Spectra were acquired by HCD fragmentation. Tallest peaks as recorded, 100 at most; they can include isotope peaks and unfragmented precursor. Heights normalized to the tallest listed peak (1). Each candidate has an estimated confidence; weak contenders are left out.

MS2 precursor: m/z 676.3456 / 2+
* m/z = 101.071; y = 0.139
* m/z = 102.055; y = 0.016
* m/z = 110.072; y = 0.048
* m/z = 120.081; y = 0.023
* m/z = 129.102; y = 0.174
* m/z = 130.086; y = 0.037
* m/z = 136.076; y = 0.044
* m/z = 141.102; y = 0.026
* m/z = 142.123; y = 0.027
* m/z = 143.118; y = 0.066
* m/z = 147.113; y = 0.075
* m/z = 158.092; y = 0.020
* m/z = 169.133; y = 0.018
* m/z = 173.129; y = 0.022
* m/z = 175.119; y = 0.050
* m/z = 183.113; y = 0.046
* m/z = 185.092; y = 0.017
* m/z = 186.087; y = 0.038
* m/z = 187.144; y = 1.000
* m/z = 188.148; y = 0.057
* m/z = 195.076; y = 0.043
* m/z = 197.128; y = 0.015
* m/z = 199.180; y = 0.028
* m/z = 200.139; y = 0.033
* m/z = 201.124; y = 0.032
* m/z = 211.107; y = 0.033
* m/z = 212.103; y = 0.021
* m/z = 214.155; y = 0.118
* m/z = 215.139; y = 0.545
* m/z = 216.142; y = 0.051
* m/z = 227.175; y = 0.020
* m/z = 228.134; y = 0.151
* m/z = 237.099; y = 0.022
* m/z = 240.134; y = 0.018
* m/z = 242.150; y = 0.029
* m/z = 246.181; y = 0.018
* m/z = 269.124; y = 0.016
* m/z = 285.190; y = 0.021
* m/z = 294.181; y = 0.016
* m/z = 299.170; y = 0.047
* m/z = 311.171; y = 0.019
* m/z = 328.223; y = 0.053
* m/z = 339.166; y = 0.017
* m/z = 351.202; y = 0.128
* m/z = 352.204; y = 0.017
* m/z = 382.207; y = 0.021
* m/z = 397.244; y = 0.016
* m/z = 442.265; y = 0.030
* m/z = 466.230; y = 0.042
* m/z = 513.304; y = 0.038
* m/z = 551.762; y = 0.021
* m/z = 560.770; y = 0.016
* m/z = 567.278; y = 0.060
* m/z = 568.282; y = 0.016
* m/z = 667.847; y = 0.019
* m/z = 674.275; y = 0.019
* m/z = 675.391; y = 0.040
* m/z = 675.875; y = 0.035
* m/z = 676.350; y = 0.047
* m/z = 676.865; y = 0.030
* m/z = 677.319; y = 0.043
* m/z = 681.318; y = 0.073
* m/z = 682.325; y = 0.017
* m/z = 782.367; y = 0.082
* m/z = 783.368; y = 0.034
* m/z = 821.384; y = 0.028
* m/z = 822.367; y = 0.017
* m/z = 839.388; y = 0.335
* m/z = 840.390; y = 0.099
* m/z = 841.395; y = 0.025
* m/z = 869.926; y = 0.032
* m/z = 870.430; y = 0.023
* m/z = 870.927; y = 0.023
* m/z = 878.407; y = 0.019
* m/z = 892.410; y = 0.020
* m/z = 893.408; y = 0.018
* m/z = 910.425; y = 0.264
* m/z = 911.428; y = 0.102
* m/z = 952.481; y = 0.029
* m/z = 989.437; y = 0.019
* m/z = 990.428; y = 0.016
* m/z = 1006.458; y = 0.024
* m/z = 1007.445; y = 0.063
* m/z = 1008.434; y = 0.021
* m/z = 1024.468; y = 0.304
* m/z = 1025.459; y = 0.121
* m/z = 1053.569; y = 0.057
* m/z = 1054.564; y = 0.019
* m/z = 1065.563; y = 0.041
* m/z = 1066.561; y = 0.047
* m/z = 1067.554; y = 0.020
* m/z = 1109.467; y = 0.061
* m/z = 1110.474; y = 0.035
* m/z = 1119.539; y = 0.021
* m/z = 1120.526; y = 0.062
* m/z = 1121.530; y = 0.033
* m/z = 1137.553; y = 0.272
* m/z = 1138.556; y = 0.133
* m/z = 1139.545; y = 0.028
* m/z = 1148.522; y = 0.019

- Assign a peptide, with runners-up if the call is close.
  TILNAGTNTDGFK (99%)

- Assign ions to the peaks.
  147.11 y1 | 294.18 y2 | 351.20 y3 | 466.23 y4 | 567.28 y5 | 681.32 y6 | 782.37 y7 | 839.39 y8 | 910.43 y9 | 1024.47 y10 | 1137.55 y11 | 215.14 b2 | 328.22 b3 | 442.27 b4 | 513.30 b5 | 129.10 y1-H2O | 130.09 y1-NH3 | 821.38 y8-H2O | 822.37 y8-NH3 | 892.41 y9-H2O | 1006.46 y10-H2O | 1007.45 y10-NH3 | 1119.54 y11-H2O | 1120.53 y11-NH3 | 560.77 y11-NH3^2+ | 197.13 b2-H2O | 187.14 a2 | 676.35 precursor^2+ | 158.09 int NA-CO | 186.09 int NA | 199.18 int IL-CO | 200.14 int LN-CO | 227.18 int IL | 228.13 int LN | 299.17 int LNA | 120.08 imm. F | 188.15 a2 M+1 | 216.14 b2 M+1 | 352.20 y3 M+1 | 568.28 y5 M+1 | 682.33 y6 M+1 | 783.37 y7 M+1 | 840.39 y8 M+1 | 841.40 y8 M+2 | 893.41 y9-H2O M+1 | 911.43 y9 M+1 | 1121.53 y11-NH3 M+1 | 1138.56 y11 M+1

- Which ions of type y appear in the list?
  y1, y2, y3, y4, y5, y6, y7, y8, y9, y10 and y11.

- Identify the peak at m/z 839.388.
  m/z 839.388 represents y8, namely the last 8 residues (GTNTDGFK), charge 1+.